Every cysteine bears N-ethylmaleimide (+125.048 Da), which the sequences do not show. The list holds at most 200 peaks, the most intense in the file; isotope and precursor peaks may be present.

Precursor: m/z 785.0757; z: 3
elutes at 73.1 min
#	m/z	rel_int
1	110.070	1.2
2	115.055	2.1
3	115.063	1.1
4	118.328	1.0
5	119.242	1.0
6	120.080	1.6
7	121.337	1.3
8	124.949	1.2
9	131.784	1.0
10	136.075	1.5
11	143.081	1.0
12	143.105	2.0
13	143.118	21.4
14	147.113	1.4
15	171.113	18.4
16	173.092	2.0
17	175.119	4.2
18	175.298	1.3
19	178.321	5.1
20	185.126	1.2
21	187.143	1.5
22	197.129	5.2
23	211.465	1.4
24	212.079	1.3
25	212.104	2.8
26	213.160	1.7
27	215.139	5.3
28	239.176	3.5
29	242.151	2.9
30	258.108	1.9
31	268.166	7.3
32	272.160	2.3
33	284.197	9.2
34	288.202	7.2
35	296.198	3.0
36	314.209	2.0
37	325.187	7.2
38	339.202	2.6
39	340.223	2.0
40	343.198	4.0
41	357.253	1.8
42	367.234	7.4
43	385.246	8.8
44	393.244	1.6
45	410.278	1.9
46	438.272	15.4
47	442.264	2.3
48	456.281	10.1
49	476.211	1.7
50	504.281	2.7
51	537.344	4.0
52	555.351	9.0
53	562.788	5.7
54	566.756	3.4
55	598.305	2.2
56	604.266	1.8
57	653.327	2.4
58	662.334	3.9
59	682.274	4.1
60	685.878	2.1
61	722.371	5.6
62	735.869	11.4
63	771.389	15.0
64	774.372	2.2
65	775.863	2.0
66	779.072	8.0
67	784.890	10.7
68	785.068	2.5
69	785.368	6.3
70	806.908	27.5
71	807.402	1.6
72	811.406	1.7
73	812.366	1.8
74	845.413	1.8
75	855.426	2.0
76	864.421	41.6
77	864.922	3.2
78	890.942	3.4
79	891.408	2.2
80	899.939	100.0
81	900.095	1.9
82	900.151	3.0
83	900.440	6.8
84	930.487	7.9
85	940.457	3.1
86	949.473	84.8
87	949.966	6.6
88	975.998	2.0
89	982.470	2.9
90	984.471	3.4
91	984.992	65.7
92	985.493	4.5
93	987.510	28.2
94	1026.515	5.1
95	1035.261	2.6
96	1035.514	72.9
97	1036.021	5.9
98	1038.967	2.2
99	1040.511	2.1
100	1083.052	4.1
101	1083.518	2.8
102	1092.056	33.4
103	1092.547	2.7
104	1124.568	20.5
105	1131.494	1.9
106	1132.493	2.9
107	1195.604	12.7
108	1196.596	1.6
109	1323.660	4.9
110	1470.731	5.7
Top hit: AVLTAVADAAFQAHGPETVSEIR, confident
Modifications: none
Molecular formula: C103H165N29O34
Calculated mass: 2352.2074 Da
Error: -0.9 ppm
Backbone bonds with an ion: 17 of 22
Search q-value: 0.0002
Protein's organism: Rhodotorula toruloides
Assignments:
* 110.070 = immonium H
* 120.080 = immonium F
* 143.081 = internal AA
* 143.118 = a2
* 171.113 = b2
* 173.092 = internal TA
* 175.119 = y1
* 187.143 = internal LT-CO
* 197.129 = internal LT-H2O
* 213.160 = internal VL
* 215.139 = internal LT
* 242.151 = internal AVA
* 258.108 = internal ADA
* 272.160 = internal TAV
* 284.197 = b3
* 288.202 = y2
* 296.198 = internal VLT-H2O
* 314.209 = internal VLT
* 343.198 = internal TAVA
* 367.234 = b4-H2O
* 385.246 = b4
* 438.272 = b5-H2O
* 456.281 = b5
* 504.281 = y4
* 537.344 = b6-H2O
* 555.351 = b6
* 562.788 = y10++
* 598.305 = y11++
* 653.327 = y12-H2O++
* 662.334 = y12++
* 735.869 = y13++
* 771.389 = y14++
* 779.072 = prec-H2O+++
* 806.908 = y15++
* 864.421 = y16++
* 864.922 = y16++ M+1
* 890.942 = y17-H2O++
* 899.939 = y17++
* 900.440 = y17++ M+1
* 930.487 = y8
* 949.473 = y18++
* 949.966 = y18++ M+1
* 984.992 = y19++
* 985.493 = y19++ M+1
* 987.510 = y9
* 1026.515 = y20-H2O++
* 1035.514 = y20++
* 1036.021 = y20++ M+1
* 1083.052 = y21-H2O++
* 1092.056 = y21++
* 1124.568 = y10
* 1195.604 = y11
* 1323.660 = y12
* 1470.731 = y13

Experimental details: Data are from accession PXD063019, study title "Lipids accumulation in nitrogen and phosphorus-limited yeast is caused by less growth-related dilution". The study's record names Yarrowia lipolytica and Rhodotorula toruloides. Sample conditions: strain: IFO0880; material: cells; method: label-free data-dependent acquisition, Orbitrap Fusion Lumos. For digestion, trypsin was used. Dissociation method: HCD.